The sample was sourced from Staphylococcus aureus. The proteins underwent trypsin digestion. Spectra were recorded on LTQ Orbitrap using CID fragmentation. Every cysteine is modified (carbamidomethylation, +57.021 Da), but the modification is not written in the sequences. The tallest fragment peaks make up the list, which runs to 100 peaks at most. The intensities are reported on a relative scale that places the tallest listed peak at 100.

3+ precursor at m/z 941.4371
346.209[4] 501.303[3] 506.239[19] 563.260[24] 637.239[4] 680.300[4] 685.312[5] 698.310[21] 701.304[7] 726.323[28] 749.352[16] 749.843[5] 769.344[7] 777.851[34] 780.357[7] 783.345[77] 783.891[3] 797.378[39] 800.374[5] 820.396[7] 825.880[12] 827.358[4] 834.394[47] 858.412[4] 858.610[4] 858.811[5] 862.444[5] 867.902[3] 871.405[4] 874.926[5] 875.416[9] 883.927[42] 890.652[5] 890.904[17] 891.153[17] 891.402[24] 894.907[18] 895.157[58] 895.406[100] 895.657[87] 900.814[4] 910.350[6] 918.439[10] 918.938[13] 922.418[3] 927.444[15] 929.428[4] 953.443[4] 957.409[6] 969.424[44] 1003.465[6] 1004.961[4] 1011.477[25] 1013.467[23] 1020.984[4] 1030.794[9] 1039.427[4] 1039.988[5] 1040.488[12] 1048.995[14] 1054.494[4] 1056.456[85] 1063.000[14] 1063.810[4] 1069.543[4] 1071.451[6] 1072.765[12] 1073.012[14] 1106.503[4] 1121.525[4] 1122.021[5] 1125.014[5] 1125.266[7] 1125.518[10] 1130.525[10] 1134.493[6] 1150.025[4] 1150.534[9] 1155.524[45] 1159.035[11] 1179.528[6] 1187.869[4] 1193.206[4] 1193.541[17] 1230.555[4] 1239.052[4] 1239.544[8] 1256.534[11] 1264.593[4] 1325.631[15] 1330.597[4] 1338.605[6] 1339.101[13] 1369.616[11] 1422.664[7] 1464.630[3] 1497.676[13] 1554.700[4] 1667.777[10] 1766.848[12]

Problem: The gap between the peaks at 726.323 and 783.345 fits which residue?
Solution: The match is glycine (G): gap 57.022, residue mass 57.021.

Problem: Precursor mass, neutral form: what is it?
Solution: Neutral mass: 2821.289 Da; formula: (m/z − 1.00728) × 3.

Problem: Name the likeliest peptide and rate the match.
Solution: QGDSGGPVVCNGQLQGIVSWGYGCAQK, very likely, 95%

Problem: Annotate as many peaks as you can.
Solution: 346.21 y3+ | 506.24 y4+ | 563.26 y5+ | 680.30 b8-H2O+ | 698.31 b8+ | 726.32 y6+ | 780.36 b9-NH3+ | 783.35 y7+ | 783.89 y14++ | 797.38 b9+ | 957.41 b10+ | 969.42 y8+ | 1004.96 y18-NH3++ | 1013.47 y18++ | 1039.43 y9-NH3+ | 1054.49 y19-NH3++ | 1056.46 y9+ | 1063.00 y19++ | 1071.45 b11+ | 1155.52 y10+ | 1256.53 b13+ | 1325.63 y12+ | 1339.10 y26-NH3++ | 1369.62 b14+ | 1497.68 b15+ | 1554.70 b16+ | 1667.78 b17+ | 1766.85 b18+

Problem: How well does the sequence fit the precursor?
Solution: We calculate m/z 941.4377, so the error is -0.6 ppm.

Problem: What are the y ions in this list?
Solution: y3, y4, y5, y6, y7, y8, y9, y10, y12, y14, y18 and y19.